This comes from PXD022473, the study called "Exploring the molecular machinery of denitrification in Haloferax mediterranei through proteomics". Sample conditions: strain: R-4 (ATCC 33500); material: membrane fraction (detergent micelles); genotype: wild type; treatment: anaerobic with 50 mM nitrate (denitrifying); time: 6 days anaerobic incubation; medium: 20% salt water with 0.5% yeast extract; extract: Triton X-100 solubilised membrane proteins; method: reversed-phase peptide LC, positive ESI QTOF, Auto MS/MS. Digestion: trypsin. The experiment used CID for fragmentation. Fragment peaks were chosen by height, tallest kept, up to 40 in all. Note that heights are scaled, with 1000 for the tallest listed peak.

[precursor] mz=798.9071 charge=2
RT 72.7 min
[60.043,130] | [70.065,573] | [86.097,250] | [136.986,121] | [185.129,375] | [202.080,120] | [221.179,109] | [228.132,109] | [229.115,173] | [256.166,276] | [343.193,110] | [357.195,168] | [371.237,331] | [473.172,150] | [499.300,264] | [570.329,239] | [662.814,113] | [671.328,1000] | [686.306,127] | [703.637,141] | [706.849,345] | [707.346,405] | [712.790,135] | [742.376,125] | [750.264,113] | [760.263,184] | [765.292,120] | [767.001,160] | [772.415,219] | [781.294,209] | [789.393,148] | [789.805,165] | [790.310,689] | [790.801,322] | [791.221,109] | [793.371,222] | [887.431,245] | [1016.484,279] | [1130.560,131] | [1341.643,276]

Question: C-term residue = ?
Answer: Arginine, i.e. R.

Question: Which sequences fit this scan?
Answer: IAAPDLEDAMAGAPVR
Confidence: very high, 99%
Close rivals: n/a

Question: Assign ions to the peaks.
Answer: P immonium 70.065 | L/I immonium 86.097 | b2+ 185.129 | b3+ 256.166 | y3+ 371.237 | y5+ 499.300 | y6+ 570.329 | y13-NH3++ 662.814 | y13++ 671.328 | y14++ 706.849 | y14++ iso1 707.346 | y15++ 742.376 | y8+ 772.415 | y9+ 887.431 | y10+ 1016.484 | y13+ 1341.643

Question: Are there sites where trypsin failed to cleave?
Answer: There are none.